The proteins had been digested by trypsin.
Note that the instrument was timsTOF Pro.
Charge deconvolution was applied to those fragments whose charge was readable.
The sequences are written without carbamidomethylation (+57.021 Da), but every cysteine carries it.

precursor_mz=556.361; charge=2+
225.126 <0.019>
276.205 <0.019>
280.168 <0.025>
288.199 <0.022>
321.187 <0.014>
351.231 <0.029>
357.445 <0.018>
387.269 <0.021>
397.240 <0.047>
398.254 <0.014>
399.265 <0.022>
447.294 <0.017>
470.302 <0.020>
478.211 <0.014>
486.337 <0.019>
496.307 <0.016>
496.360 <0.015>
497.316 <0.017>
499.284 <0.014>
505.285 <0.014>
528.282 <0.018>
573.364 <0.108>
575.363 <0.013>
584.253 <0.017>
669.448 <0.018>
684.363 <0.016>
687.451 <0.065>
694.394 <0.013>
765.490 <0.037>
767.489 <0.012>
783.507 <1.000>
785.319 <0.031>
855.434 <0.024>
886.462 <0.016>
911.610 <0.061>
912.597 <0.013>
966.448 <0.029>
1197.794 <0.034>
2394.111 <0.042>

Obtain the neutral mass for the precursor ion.
Evaluating 2 × (m/z − 1.00728) gives 1110.707 Da.

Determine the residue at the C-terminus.
Arginine (R)

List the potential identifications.
SLKPLSVVLR
Chance of being right: 0.99

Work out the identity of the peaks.
288.199 is y2, 387.269 is y3, 397.240 is int(PLSV), 447.294 is y8-H2O^2, 486.337 is y4, 496.307 is int(PLSVV), 573.364 is y5, 765.490 is y7-H2O, 783.507 is y7, 911.610 is y8

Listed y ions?
y2, y3, y4, y5, y7 and y8.

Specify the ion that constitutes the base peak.
m/z 783.507 corresponds to y7, i.e. the last 7 residues (PLSVVLR), charge 1+.

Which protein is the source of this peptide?
Androglobin (Adgb, G3UZ78), residues 720 to 729.